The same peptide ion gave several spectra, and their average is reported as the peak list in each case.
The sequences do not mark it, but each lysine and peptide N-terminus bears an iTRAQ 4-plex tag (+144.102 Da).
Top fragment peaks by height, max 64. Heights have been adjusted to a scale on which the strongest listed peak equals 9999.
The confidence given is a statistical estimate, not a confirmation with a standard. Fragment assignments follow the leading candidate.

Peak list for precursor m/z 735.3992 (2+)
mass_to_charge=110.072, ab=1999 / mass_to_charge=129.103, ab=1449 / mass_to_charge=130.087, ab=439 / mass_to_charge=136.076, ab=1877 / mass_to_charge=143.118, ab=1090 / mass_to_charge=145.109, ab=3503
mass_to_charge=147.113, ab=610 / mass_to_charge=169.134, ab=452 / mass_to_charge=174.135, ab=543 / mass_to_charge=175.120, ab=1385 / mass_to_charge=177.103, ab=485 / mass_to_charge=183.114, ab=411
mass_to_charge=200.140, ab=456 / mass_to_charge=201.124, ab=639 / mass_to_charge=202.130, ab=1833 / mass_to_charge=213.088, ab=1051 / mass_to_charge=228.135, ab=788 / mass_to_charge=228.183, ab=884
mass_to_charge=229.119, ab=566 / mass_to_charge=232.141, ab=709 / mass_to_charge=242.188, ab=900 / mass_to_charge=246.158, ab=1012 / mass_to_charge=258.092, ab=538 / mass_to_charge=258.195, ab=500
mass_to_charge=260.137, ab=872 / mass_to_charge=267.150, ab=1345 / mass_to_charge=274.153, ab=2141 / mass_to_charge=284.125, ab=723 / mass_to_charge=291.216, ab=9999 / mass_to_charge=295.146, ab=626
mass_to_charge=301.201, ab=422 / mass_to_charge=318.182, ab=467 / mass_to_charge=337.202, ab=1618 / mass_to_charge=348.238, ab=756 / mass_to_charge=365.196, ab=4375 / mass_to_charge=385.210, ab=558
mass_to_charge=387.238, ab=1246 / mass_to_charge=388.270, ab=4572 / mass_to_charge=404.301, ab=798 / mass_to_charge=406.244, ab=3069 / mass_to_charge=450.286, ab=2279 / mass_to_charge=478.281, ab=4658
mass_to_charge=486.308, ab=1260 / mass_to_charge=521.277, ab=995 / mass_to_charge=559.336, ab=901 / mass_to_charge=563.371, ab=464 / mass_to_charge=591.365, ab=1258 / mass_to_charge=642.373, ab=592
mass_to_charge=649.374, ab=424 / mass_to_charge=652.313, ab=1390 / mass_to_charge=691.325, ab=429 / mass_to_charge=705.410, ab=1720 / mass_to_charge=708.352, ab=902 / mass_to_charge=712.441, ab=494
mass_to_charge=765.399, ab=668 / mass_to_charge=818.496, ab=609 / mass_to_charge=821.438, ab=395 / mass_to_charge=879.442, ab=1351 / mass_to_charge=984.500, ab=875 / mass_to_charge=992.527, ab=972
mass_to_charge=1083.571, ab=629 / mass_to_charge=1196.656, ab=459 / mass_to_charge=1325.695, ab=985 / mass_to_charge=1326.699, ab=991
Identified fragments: 291.216 y1 +K; 406.244 y2 +D; 521.277 y3 +D; 652.313 y4 +M; 765.399 y5 +L; 879.442 y6 +N; 992.527 y7 +L; 202.130 b1 +G; 365.196 b2 +Y; 478.281 b3 +L; 591.365 b4 +L; 705.410 b5 +N; 818.496 b6 +L; 174.135 a1; 337.202 a2; 450.286 a3; 563.371 a4; 200.140 internal LN-CO; 228.135 internal LN; 136.076 imm. Y; 145.109 tag ion
Peptide call: GYLLNLMDDK, probability 0.99
Molecular formula: C60[13C]6H108N14[15N]2O19S | Bond coverage: 9 of 9 | Stretches of unproven order: none

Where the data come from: The specimen is from Plasmodium falciparum. Peptides were fragmented with HCD.